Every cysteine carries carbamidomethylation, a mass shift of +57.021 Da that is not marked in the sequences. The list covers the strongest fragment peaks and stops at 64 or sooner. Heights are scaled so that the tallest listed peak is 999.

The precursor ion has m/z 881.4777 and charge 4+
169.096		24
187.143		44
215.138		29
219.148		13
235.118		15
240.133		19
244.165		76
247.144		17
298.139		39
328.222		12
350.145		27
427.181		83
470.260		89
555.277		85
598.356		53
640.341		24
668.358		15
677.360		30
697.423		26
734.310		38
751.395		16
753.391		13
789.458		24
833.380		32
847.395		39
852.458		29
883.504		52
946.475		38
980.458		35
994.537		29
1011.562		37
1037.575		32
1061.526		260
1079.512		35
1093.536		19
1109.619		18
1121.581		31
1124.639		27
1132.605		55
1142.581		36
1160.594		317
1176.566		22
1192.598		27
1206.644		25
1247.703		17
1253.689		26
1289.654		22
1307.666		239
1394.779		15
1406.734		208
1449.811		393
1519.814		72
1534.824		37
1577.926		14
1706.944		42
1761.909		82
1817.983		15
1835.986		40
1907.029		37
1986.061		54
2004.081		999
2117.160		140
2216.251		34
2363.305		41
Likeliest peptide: TILPHDPTADVFVIPAEEKPVEIQWVKPEPK
Certainty: 0.99
Lower-ranked matches: none
Formula: C165H256N38O47
Calculated mass: 3521.8810 Da
Precursor mass error: +0.2 ppm
Explained intensity: 85%
Bonds covered: 21 of 30
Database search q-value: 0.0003
Protein match: Ribosome biogenesis protein BRX1 homolog (Brix1, Q9DCA5)
Location: 296-326
Organism: Mus musculus
Measured neutral mass: 3521.882 Da
Stretches of unproven order: T1-I2, P4-D6, P7-D10, P20-V21, P28-E29, P30-K31
Peak assignments:
* 169.096 = internal-PA
* 187.143 = a2
* 215.138 = b2
* 219.148 = internal-VF-CO
* 235.118 = internal-PH
* 244.165 = y2
* 247.144 = internal-VF
* 298.139 = internal-PAE
* 328.222 = b3
* 350.145 = internal-PHD
* 427.181 = internal-PAEE
* 470.260 = y4
* 555.277 = internal-PAEEK
* 598.356 = y5
* 677.360 = b6
* 697.423 = y6
* 753.391 = internal-PVEIQW
* 789.458 = y13++
* 883.504 = y7
* 994.537 = y8-NH3
* 1011.562 = y8
* 1061.526 = b10
* 1124.639 = y9
* 1132.605 = a11
* 1142.581 = b11-H2O
* 1160.594 = b11
* 1253.689 = y10
* 1289.654 = b12-H2O
* 1307.666 = b12
* 1406.734 = b13
* 1449.811 = y12
* 1519.814 = b14
* 1706.944 = y14
* 1817.983 = y15-H2O
* 1835.986 = y15
* 1907.029 = y16
* 1986.061 = y17-H2O
* 2004.081 = y17
* 2117.160 = y18
* 2216.251 = y19
* 2363.305 = y20

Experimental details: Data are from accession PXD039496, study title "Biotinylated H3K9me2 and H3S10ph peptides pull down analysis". Organism: Mus musculus. Sample details: strain: EGFP-SSC cell line; material: spermatogonial stem cell lysate; treatment: H3S10ph peptide bait; time: 48 h differentiation co-culture; extract: biotin-streptavidin peptide pull-down, on-bead digest. The protease used was trypsin. MS used: Orbitrap Fusion Lumos. Charge deconvolution was applied to those fragments whose charge was readable.